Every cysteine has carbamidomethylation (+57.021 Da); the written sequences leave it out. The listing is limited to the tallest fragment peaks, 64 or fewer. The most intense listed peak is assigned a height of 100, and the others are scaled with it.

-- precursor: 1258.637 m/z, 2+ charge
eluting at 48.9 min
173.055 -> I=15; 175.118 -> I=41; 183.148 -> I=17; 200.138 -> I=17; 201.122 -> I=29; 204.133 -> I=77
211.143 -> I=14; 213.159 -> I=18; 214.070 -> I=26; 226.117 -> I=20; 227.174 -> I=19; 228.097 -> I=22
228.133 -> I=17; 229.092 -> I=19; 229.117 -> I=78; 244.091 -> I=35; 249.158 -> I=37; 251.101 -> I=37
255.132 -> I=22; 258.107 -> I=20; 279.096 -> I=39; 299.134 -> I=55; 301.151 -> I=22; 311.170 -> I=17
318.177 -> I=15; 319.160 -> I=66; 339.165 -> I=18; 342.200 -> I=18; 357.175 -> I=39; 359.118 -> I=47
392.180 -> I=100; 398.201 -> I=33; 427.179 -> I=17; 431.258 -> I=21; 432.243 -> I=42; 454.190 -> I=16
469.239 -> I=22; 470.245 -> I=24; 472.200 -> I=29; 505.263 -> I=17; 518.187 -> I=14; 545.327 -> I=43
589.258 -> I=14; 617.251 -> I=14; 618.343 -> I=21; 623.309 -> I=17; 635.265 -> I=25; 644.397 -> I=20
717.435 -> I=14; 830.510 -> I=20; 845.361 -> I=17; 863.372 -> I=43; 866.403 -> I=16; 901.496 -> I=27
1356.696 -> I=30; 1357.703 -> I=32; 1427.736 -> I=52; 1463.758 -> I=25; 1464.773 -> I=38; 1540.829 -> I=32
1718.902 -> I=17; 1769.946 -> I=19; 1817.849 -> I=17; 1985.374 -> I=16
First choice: IDYIDGADILANNNIEQVILN(+0.98)GK - confident
Formula: C110H178N28O39 | Matched intensity: 49% | Backbone bonds with an ion: 13 of 22 | From protein: TonB-dependent receptor, plug (Fjoh_0150, A5FNN2) | Taxon: Flavobacterium johnsoniae | Order not fixed by the main ion series: I1-D2, D5-D8, N12-I15, E16-Q17, G22-K23
Labelled peaks: a2 201.122 | y2 204.133 | b2 229.117 | int. DGA 244.091 | y3-H2O 301.151 | y3 319.160 | int. NIE-H2O 339.165 | int. DIL 342.200 | int. NIE 357.175 | int. DGAD 359.118 | b3 392.180 | y4 432.243 | b4 505.263 | y5 545.327 | y6 644.397 | b8-H2O 845.361 | b8 863.372 | y8 901.496 | y12 1356.696 | y12 M+1 1357.703 | y13 1427.736 | y14 1540.829

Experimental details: The sample comes from Flavobacterium johnsoniae UW101. Conditions of this sample: strain: UW101; material: soluble fraction; extract: SDS-PAGE gel bands, trypsin digest. The proteins underwent trypsin digestion. Source instrument: Orbitrap Fusion Lumos.